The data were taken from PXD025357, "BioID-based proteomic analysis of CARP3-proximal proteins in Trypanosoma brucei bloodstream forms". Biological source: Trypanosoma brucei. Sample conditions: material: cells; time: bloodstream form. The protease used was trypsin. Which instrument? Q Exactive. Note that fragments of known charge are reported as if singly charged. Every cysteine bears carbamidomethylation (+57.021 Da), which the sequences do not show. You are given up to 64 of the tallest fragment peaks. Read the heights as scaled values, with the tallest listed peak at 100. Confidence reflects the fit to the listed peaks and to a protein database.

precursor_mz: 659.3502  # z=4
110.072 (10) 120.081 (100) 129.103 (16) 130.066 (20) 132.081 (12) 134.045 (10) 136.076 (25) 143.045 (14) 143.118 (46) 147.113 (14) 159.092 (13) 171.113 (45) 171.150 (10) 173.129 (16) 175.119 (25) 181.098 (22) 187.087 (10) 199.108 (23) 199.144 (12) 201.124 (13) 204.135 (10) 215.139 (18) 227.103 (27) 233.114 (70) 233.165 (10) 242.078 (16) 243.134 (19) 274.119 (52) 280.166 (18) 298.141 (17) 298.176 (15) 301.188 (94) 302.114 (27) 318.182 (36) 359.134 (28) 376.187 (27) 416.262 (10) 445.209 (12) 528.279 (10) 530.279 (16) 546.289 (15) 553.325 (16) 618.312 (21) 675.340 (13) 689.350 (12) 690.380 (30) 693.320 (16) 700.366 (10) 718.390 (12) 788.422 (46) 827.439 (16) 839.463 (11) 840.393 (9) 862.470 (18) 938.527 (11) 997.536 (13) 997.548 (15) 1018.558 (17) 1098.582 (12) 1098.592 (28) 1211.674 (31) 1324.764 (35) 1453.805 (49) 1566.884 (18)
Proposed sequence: [Gln->pyro-Glu]-QVPEASAGPTFIELLTGLHHHLQR
Confidence: very likely
Not ruled out: none found
Mods: cyclisation to pyroglutamate on the N-terminus; Theoretical neutral mass: 2633.3714 Da; Precursor mass error: +0.1 ppm; Matched intensity: 29%; Backbone bonds with an ion: 11 of 23; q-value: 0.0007; Taxon: Trypanosoma brucei; Observed mass: 2633.372 Da; Order taken from the database: Q1-F11, G17-L18, L22-Q23
Assignments: 110.072 = imm. H | 120.081 = imm. F | 175.119 = y1+ | 280.166 = a3+ | 298.141 = PEA internal | 416.262 = y3+ | 553.325 = y4+ | 690.380 = y5+ | 827.439 = y6+ | 997.548 = y8+ | 1098.592 = y9+ | 1211.674 = y10+ | 1324.764 = y11+ | 1453.805 = y12+ | 1566.884 = y13+